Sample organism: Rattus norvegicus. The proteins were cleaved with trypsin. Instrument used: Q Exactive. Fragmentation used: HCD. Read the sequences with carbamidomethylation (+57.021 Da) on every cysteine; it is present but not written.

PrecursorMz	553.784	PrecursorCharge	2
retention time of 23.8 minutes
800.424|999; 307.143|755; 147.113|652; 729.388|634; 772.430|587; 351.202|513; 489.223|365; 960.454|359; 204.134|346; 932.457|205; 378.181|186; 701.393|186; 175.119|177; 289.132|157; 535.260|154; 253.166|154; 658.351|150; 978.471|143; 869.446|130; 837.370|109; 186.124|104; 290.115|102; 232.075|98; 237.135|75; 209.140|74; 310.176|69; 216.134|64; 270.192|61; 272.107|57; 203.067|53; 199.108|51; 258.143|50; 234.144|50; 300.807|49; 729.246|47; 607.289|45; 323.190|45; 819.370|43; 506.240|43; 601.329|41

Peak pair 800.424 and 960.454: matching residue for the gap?
The spacing comes out at 160.030. That corresponds to cysteine (C) with carbamidomethylation, residue mass 160.031.

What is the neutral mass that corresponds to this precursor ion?
Take the m/z, subtract 1.00728, multiply what remains by 2, and you get 1105.553 Da.

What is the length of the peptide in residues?
10 residues in total.

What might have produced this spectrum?
LRETTGAACK, very strong

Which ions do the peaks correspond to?
147.11 = y1; 232.08 = int. AC; 253.17 = b2-NH3; 270.19 = b2; 289.13 = y2-H2O; 290.12 = y2-NH3; 307.14 = y2; 378.18 = y3; 506.24 = y5; 601.33 = b5; 607.29 = y6; 658.35 = b6; 701.39 = a7; 729.39 = b7; 772.43 = a8; 800.42 = b8; 819.37 = y8-H2O; 837.37 = y8; 932.46 = a9; 960.45 = b9